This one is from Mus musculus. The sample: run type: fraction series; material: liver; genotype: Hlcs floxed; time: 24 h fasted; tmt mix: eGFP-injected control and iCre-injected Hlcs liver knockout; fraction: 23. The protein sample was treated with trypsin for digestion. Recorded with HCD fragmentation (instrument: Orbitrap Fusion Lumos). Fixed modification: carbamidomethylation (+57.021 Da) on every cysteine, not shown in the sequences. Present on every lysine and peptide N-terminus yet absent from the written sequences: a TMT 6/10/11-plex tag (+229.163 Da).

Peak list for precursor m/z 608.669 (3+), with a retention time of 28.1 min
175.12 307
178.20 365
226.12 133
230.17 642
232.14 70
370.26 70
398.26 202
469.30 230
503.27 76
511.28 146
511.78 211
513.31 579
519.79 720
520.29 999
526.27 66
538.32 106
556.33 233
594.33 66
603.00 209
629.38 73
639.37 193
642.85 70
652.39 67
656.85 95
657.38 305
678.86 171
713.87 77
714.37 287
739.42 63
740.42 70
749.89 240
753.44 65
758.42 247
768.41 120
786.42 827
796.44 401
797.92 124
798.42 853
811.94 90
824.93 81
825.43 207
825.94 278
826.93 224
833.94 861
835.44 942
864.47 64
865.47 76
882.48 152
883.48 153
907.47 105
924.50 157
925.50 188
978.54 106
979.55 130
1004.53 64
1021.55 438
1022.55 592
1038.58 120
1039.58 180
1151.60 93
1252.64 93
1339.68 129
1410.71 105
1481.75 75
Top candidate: PAASTEPQGSRPALGR
Probability correct: 99%
Modifications: only the fixed ones
Cleavages seen: 9 of 15
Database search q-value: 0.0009
Protein's organism: Mus musculus
Neutral mass: 1822.985 Da
Residues the ladder does not order: P1-A2, Q8-R11, P12-L14
Labelled peaks: 175.12 is y1; 230.17 is intact tag; 232.14 is y2; 370.26 is a2; 398.26 is b2; 469.30 is b3; 511.28 is y10-NH3^2; 513.31 is y5; 519.79 is y10^2; 526.27 is int PQGSR; 538.32 is b4-H2O; 556.33 is b4; 629.38 is a5; 639.37 is b5-H2O; 652.39 is y6-NH3; 657.38 is b5; 713.87 is y14^2; 739.42 is y7-NH3; 758.42 is a6; 768.41 is b6-H2O; 786.42 is b6; 796.44 is y8-NH3; 865.47 is b7-H2O; 883.48 is b7; 924.50 is y9-NH3; 1021.55 is y10-NH3; 1038.58 is y10